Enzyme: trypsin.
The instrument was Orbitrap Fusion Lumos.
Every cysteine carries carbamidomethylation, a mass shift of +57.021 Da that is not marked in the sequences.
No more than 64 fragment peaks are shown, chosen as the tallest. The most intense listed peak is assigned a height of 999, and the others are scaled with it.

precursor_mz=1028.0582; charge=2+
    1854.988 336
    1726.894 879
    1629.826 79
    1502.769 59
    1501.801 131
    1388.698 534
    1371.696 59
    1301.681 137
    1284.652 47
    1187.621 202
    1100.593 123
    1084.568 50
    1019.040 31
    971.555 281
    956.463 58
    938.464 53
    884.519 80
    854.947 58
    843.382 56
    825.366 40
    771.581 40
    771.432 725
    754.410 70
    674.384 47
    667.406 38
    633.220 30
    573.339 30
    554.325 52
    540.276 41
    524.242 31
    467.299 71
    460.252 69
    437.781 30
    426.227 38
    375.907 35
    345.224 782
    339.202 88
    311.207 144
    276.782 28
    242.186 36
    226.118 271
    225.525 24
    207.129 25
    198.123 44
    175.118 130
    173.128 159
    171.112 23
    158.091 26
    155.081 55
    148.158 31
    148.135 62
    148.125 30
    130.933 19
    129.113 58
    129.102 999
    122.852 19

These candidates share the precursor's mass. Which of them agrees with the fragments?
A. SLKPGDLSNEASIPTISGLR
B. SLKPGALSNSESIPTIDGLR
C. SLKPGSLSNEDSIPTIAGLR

Answer B: SLKPGALSNSESIPTIDGLR.

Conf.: 0.99
Peak annotations: R immonium at 129.113 | internal PG at 155.081 | y1-NH3 at 158.091 | internal GL at 171.112 | a2 at 173.128 | y1 at 175.118 | internal PGA at 226.118 | internal LK at 242.186 | b3-H2O at 311.207 | internal PGAL at 339.202 | y3 at 345.224 | y4 at 460.252 | internal PGALSN at 540.276 | b6 at 554.325 | y5 at 573.339 | b7 at 667.406 | y6 at 674.384 | y7-NH3 at 754.410 | y7 at 771.432 | y17-H2O²⁺ at 854.947 | y8 at 884.519 | y9 at 971.555 | precursor-H2O²⁺ at 1019.040 | b11 at 1084.568 | y10 at 1100.593 | y11 at 1187.621 | y12-NH3 at 1284.652 | y12 at 1301.681 | y13-NH3 at 1371.696 | y13 at 1388.698 | y14 at 1501.801 | y16 at 1629.826 | y17 at 1726.894 | y18 at 1854.988